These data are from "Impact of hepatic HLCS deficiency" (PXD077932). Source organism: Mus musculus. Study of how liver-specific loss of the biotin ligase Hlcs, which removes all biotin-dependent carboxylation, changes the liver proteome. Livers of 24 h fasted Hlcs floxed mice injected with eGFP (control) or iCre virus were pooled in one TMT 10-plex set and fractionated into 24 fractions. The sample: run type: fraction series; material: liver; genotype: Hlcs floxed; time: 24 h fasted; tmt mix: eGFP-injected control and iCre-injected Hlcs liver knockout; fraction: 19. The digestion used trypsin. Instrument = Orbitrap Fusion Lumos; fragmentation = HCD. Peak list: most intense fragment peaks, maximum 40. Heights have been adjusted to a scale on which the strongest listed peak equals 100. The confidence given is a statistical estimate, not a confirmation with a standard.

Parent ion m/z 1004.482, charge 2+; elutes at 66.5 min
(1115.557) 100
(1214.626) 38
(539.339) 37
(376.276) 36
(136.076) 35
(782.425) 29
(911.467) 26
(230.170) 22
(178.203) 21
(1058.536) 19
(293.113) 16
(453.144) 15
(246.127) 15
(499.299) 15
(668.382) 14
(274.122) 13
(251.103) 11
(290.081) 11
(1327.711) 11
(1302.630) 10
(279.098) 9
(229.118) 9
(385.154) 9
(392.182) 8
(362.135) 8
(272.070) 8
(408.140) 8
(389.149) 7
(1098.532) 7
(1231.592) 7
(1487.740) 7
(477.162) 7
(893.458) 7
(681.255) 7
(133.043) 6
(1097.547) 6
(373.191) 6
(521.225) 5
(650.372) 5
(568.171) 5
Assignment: LDYEC[+57.0215]LVGFENEYK[+229.1629] [very strong, 99%]
Modified residues: carbamidomethylation on C5 and a TMT 6/10/11-plex tag on K14
Elemental formula: C88[13C]4H135N18[15N]O29S
Calculated mass: 2006.9498 Da
Explained intensity: 87%
Bond coverage: 12 of 13
Observed mass: 2006.949 Da
Order not shown by the fragments: L1-D2
Peak labels: 376.276 is y(1), 539.339 is y(2), 668.382 is y(3), 782.425 is y(4), 911.467 is y(5), 1058.536 is y(6), 1115.557 is y(7), 1214.626 is y(8), 1327.711 is y(9), 1487.740 is y(10), 229.118 is b(2), 392.182 is b(3), 521.225 is b(4), 681.255 is b(5), 650.372 is y(3)-H2O, 893.458 is y(5)-H2O, 1097.547 is y(7)-H2O, 1098.532 is y(7)-NH3, 246.127 is int C[+57.0215]L-CO, 251.103 is int DY-CO, 272.070 is int EC[+57.0215]-H2O, 274.122 is int C[+57.0215]L, 279.098 is int DY, 290.081 is int EC[+57.0215], 293.113 is int YE, 373.191 is int C[+57.0215]LV, 408.140 is int DYE, 453.144 is int YEC[+57.0215], 568.171 is int DYEC[+57.0215], 133.043 is imm(C(cam)), 136.076 is imm(Y), 230.170 is whole tag